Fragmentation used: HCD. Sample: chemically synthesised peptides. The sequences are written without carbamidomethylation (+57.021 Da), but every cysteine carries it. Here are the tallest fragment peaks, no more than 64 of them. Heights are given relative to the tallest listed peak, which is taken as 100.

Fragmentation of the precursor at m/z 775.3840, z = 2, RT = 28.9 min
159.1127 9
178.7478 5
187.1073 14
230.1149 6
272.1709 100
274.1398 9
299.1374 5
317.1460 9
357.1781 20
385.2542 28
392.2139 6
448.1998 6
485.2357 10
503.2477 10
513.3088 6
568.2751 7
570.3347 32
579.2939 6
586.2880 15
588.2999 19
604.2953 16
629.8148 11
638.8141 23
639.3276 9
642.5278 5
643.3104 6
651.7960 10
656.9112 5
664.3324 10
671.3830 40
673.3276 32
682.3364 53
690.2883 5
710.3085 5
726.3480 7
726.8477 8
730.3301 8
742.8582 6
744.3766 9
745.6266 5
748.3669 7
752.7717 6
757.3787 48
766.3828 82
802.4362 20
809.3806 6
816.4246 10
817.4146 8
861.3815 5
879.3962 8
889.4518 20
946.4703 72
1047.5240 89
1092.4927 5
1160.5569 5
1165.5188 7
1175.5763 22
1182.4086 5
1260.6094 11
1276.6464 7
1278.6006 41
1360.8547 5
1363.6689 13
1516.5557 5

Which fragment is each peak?
272.1709	y2
385.2542	y3
513.3088	y4
570.3347	y5
671.3830	y6
802.4362	y7
889.4518	y8
946.4703	y9
1047.5240	y10
1175.5763	y11
588.2999	y11 2+
1276.6464	y12
638.8141	y12 2+
1363.6689	y13
682.3364	y13 2+
187.1073	b2
274.1398	b3
503.2477	b5
604.2953	b6
879.3962	b9
1165.5188	b12
1278.6006	b13
579.2939	y11-H2O 2+
629.8148	y12-H2O 2+
673.3276	y13-H2O 2+
357.1781	b4-H2O
485.2357	b5-H2O
586.2880	b6-H2O
643.3104	b7-H2O
730.3301	b8-H2O
861.3815	b9-H2O
1260.6094	b13-H2O
159.1127	a2
766.3828	p-H2O 2+
230.1149	int. TQ
299.1374	int. STQ-H2O
317.1460	int. STQ

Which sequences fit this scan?
SVSTQTGSMTGQIPR
Chance of being right: 99%
Could also be: none in contention